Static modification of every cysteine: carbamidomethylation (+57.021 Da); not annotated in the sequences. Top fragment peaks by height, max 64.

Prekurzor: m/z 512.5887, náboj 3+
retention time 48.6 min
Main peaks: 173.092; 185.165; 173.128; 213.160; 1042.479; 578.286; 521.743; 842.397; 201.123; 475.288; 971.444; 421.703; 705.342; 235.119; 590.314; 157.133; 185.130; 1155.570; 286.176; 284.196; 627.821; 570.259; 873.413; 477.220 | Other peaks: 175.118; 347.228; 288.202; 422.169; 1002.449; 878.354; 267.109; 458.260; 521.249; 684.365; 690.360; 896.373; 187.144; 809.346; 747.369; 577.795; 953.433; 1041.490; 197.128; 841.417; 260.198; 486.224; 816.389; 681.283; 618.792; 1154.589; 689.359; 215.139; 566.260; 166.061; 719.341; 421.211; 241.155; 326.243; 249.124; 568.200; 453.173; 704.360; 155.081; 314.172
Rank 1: SLVPHEGPPTVCDK (confidence 99%)
Chemical formula: C66H106N18O22S; Monoisotopic mass: 1534.7450 Da; Organism: Cupriavidus metallidurans; Neutral mass: 1534.744 Da
Marked peaks: 173.128 a(2), 201.123 b(2), 422.169 y(3), 570.259 y(10)^2+, 618.792 y(11)^2+, 719.341 y(6), 816.389 y(7), 873.413 y(8), 1002.449 y(9)

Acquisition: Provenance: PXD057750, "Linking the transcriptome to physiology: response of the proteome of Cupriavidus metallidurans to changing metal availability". The sample analysed here came from Cupriavidus metallidurans CH34. The sample: medium: Tris-buffered mineral salt medium with sodium gluconate. The digest was prepared with trypsin. Measured on Orbitrap Exploris 480 (HCD).